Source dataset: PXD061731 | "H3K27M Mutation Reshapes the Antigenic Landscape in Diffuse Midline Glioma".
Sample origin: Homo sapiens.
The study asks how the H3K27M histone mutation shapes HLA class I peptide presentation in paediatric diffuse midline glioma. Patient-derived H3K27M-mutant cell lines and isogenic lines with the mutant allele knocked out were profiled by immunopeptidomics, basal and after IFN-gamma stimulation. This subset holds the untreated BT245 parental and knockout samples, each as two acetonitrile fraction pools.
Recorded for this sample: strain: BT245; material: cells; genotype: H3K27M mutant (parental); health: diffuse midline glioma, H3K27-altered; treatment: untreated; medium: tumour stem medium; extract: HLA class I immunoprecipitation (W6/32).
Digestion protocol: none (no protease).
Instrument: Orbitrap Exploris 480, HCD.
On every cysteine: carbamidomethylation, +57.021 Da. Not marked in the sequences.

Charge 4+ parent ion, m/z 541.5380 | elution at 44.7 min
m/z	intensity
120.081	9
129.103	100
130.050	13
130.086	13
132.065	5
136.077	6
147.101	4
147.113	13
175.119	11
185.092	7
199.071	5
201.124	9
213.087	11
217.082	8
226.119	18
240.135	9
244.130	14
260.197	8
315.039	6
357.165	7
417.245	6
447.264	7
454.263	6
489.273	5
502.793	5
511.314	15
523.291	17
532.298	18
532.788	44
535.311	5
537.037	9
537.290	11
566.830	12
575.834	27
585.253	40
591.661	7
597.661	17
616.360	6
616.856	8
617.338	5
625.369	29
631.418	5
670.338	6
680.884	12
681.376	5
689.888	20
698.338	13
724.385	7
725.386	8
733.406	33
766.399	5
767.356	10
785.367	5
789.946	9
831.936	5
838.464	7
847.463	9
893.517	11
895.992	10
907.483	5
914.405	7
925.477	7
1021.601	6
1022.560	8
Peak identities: 147.113 = y1, 260.197 = y2, 631.418 = y5, 893.517 = y7, 447.264 = y7^2+, 511.314 = y8^2+, 575.834 = y9^2+, 625.369 = y10^2+, 417.245 = y10^3+, 689.888 = y11^2+, 733.406 = y12^2+, 489.273 = y12^3+, 789.946 = y13^2+, 847.463 = y14^2+, 895.992 = y15^2+, 597.661 = y15^3+, 130.050 = b1, 585.253 = b5, 698.338 = b6, 785.367 = b7, 914.405 = b8, 129.103 = y1-18, 130.086 = y1-17, 502.793 = y8-17^2+, 566.830 = y9-18^2+, 616.360 = y10-18^2+, 616.856 = y10-17^2+, 680.884 = y11-18^2+, 681.376 = y11-17^2+, 838.464 = y14-18^2+, 767.356 = b7-18, 217.082 = a2, 670.338 = a6, 537.037 = p-18^4+, 185.092 = int(PD-28), 201.124 = int(LS), 213.087 = int(PD), 244.130 = int(DK), 454.263 = int(KPDL), 120.081 = immonium F, 537.290 = p-18^4+ iso1
Match: (ac)-SDKPDLSEVEKFDRSKLK
Assignment confidence: very strong
Modified residues: acetylation on the N-terminus
Precursor mass error: +0.5 ppm
Cleavages seen: 13 of 17
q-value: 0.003
Protein: Thymosin beta-15A (TMSB15A, P0CG34)
Protein's organism: Homo sapiens